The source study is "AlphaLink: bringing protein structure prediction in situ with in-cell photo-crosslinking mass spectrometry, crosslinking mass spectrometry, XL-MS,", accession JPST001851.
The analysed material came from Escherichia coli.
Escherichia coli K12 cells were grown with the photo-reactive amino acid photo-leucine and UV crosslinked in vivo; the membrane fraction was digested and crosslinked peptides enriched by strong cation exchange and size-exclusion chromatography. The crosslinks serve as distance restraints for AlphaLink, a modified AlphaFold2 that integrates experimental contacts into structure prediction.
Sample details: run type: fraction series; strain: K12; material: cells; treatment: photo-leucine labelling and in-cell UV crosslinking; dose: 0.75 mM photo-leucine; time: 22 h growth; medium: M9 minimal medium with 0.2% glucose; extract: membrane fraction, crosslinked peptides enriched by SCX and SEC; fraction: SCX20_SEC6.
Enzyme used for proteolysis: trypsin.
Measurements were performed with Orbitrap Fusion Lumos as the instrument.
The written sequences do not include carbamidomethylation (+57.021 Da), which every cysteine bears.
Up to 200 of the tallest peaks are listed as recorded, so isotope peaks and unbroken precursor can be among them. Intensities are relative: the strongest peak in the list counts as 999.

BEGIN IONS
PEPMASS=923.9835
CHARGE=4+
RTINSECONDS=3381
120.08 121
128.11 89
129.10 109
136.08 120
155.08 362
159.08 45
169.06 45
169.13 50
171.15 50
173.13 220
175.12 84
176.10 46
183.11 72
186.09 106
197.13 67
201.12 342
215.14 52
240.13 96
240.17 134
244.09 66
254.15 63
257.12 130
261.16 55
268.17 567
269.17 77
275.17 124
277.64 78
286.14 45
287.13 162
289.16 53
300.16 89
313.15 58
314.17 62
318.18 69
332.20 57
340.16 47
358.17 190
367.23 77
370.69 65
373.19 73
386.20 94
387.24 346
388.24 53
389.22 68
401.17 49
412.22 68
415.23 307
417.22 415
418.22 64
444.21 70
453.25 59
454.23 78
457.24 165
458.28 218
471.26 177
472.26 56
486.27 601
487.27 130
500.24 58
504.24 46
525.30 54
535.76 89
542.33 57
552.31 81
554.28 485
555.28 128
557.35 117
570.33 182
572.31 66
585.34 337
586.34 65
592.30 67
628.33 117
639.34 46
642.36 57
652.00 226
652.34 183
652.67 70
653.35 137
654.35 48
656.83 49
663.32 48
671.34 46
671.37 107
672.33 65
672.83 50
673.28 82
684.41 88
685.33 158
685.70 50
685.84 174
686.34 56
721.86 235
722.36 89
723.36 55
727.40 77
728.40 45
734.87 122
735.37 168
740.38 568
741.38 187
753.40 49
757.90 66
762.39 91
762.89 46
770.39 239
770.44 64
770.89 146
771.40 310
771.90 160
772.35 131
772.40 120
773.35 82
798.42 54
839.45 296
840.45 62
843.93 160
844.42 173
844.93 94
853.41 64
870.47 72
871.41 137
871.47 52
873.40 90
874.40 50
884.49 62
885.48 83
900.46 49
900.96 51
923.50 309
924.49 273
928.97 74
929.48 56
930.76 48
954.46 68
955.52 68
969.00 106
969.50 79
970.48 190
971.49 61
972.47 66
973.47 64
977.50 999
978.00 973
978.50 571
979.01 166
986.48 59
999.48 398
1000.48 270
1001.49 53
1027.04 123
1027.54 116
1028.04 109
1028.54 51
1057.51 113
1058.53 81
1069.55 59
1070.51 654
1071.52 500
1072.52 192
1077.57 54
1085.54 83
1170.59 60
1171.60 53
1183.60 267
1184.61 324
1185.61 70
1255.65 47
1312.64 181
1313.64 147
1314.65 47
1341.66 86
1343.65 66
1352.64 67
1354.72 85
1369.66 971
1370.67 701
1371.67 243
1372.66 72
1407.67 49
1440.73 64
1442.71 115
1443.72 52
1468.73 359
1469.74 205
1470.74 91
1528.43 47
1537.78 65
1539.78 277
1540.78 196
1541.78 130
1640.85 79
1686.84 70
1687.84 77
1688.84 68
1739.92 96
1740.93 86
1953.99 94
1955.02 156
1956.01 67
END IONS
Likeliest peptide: VTGQALTVNEKGEDVVVPGLFAVGEIACVSVHGANR [99%]
Calculated mass: 3691.8992 Da
Precursor error: +1.5 ppm
Bonds covered: 28 of 35
Source protein: Succinate dehydrogenase flavoprotein subunit (sdhA, P0AC43)
Precursor neutral mass: 3691.905 Da
Residues the ladder does not order: V1-T2, G3-Q4, E10-D14, G33-A34
Peak annotations:
- 175.12: y_1+
- 289.16: y_2+
- 417.22: y_4+
- 554.28: y_5+
- 277.64: y_5++
- 653.35: y_6+
- 740.38: y_7+
- 370.69: y_7++
- 839.45: y_8+
- 999.48: y_9+
- 500.24: y_9++
- 1070.51: y_10+
- 535.76: y_10++
- 1183.60: y_11+
- 592.30: y_11++
- 1312.64: y_12+
- 656.83: y_12++
- 1369.66: y_13+
- 685.33: y_13++
- 1468.73: y_14+
- 734.87: y_14++
- 1539.78: y_15+
- 770.39: y_15++
- 1686.84: y_16+
- 843.93: y_16++
- 900.46: y_17++
- 928.97: y_18++
- 1953.99: y_19+
- 977.50: y_19++
- 652.00: y_19+++
- 1027.04: y_20++
- 201.12: b_2+
- 386.20: b_4+
- 457.24: b_5+
- 570.33: b_6+
- 671.37: b_7+
- 770.44: b_8+
- 884.49: b_9+
- 1442.71: b_14+
- 721.86: b_14++
- 771.40: b_15++
- 1640.85: b_16+
- 1739.92: b_17+
- 1077.57: b_21++
- 1255.65: b_25++
- 1352.64: y_13-NH3+
- 969.00: y_19-NH3++
- 183.11: b_2-H2O+
- 240.13: b_3-H2O+
- 552.31: b_6-H2O+
- 762.39: b_15-H2O++
- 173.13: a_2+
- 542.33: a_6+
- 155.08: internal PG
- 159.08: internal TG
- 169.13: internal VP-CO
- 186.09: internal GQ
- 197.13: internal VP
- 215.14: internal LT
- 244.09: internal NE
- 254.15: internal VPG
- 257.12: internal GQA
- 261.16: internal LF
- 268.17: internal PGL
- 286.14: internal VGE
- 287.13: internal TGQ
- 300.16: internal GEI
- 314.17: internal DVV
- 318.18: internal GLF
- 332.20: internal LFA
- 358.17: internal TGQA
- 367.23: internal VPGL
- 389.22: internal GLFA
- 401.17: internal GEDV
- 415.23: internal PGLF
- 444.21: internal TVNE
- 471.26: internal VNEK
- 486.27: internal PGLFA
- 585.34: internal PGLFAV
- 120.08: imm. F
- 269.17: internal PGL iso1
- 418.22: y_4+ iso1
- 472.26: internal VNEK iso1
- 487.27: internal PGLFA iso1
- 555.28: y_5+ iso1
- 586.34: internal PGLFAV iso1
- 652.34: y_19+++ iso1
- 652.67: y_19+++ iso2
- 685.84: y_13++ iso1
- 686.34: y_13++ iso2
- 722.36: b_14++ iso1
- 735.37: y_14++ iso1
- 741.38: y_7+ iso1
- 762.89: b_15-H2O++ iso1
- 770.89: y_15++ iso1
- 771.90: b_15++ iso1
- 772.40: b_15++ iso2
- 840.45: y_8+ iso1
- 844.42: y_16++ iso1
- 844.93: y_16++ iso2
- 900.96: y_17++ iso1
- 929.48: y_18++ iso1
- 969.50: y_19-NH3++ iso1
- 978.00: y_19++ iso1
- 978.50: y_19++ iso2
- 979.01: y_19++ iso3
- 1000.48: y_9+ iso1
- 1001.49: y_9+ iso2
- 1027.54: y_20++ iso1
- 1028.04: y_20++ iso2
- 1028.54: y_20++ iso3
- 1071.52: y_10+ iso1
- 1072.52: y_10+ iso2
- 1184.61: y_11+ iso1
- 1185.61: y_11+ iso2
- 1313.64: y_12+ iso1
- 1314.65: y_12+ iso2
- 1370.67: y_13+ iso1
- 1371.67: y_13+ iso2
- 1372.66: y_13+ iso3
- 1443.72: b_14+ iso1
- 1469.74: y_14+ iso1
- 1470.74: y_14+ iso2
- 1540.78: y_15+ iso1
- 1541.78: y_15+ iso2
- 1687.84: y_16+ iso1
- 1688.84: y_16+ iso2
- 1740.93: b_17+ iso1